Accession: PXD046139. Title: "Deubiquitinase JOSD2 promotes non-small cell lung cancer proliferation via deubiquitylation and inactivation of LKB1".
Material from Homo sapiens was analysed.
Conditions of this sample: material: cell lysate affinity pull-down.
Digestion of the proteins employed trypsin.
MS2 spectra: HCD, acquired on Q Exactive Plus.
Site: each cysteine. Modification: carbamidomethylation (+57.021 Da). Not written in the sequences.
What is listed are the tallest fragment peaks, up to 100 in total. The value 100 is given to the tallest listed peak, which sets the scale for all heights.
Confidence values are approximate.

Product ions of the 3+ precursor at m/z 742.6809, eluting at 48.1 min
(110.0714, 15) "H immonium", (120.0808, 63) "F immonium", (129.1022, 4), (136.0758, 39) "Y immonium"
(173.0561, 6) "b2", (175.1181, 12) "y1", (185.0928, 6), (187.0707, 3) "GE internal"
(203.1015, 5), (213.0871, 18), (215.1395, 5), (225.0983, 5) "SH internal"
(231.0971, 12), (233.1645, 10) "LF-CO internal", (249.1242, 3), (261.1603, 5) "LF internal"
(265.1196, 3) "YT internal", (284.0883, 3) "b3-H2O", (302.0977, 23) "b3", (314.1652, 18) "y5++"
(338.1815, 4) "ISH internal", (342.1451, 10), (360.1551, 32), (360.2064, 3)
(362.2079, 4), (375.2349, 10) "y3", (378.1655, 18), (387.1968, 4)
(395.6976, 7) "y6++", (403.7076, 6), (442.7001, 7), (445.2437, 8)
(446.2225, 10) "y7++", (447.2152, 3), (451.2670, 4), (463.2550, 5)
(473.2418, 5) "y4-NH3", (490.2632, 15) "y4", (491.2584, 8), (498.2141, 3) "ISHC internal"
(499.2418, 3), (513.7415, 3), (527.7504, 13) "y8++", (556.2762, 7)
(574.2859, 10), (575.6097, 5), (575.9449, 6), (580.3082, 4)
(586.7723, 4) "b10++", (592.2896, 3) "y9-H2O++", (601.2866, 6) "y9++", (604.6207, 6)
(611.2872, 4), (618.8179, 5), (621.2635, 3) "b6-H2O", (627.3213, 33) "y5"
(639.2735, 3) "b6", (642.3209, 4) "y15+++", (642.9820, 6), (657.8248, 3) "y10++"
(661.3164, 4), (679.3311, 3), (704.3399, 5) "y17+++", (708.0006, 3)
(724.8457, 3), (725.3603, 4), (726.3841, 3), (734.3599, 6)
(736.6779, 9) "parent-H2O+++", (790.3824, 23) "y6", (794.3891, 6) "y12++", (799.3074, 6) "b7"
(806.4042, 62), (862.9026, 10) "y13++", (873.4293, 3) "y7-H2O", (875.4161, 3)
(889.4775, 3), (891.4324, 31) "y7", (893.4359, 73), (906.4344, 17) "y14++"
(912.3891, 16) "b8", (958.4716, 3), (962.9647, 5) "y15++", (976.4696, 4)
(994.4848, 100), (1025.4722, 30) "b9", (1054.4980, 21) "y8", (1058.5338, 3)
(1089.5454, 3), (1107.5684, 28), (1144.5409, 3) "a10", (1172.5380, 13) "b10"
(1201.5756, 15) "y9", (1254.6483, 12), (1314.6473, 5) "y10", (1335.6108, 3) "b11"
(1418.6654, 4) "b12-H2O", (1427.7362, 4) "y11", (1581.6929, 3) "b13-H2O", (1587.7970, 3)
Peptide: DGEISHCLLFYTYHDVTR
How sure: very strong, 99%
Elemental formula: C99H144N26O31S
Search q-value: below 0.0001
Protein: RecQ-like DNA helicase BLM (BLM, P54132)
Organism: Homo sapiens
Order not fixed by the main ion series: V16-T17